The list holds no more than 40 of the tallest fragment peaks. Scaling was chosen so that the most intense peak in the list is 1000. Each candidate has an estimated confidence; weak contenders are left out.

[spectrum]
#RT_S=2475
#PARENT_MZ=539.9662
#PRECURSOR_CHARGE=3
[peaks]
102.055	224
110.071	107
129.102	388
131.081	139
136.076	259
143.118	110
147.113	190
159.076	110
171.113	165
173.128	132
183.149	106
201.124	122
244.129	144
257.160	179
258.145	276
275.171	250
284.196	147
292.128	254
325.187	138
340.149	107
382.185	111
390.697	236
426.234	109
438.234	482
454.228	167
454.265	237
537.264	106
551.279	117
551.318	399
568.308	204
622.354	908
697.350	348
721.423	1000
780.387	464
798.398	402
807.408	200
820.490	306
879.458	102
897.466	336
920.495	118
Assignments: 102.055 imm E; 129.102 y1-H2O; 136.076 imm Y; 143.118 internal-VA-CO; 147.113 y1; 171.113 internal-VA; 173.128 internal-TV-CO; 201.124 internal-TV; 244.129 b2; 257.160 y2-H2O; 258.145 y2-NH3; 275.171 y2; 284.196 internal-VAL; 292.128 internal-YQ; 325.187 internal-PLN; 390.697 b7-H2O(2+); 438.234 y3; 454.228 internal-PLNE; 454.265 b4; 551.279 b5-NH3; 551.318 y4; 568.308 b5; 622.354 y5; 697.350 b6; 721.423 y6; 780.387 b7-H2O; 798.398 b7; 820.490 y7; 879.458 b8-H2O; 897.466 b8
Putative peptide: KDPLNETVVALYQK (confidence 99%)
Modified residues: none
Theoretical neutral mass: 1616.8774 Da
Mass error: -0.4 ppm
Matched intensity: 88%
Protein: Myosin-6 (MYH6, P13533)
Position in protein: 599-612
Precursor neutral mass: 1616.877 Da
Peptide ends: one end was not made by the enzyme
Residues the ladder does not order: K1-D2, P3-L4

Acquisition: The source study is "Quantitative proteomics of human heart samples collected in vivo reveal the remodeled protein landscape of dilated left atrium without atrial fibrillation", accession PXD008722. Organism: Homo sapiens. Conditions of this sample: material: right atrium biopsy; clinical group: mitral valve regurgitation; fraction: 10. The sample was digested using trypsin. Spectra from Q Exactive, fragmentation method HCD.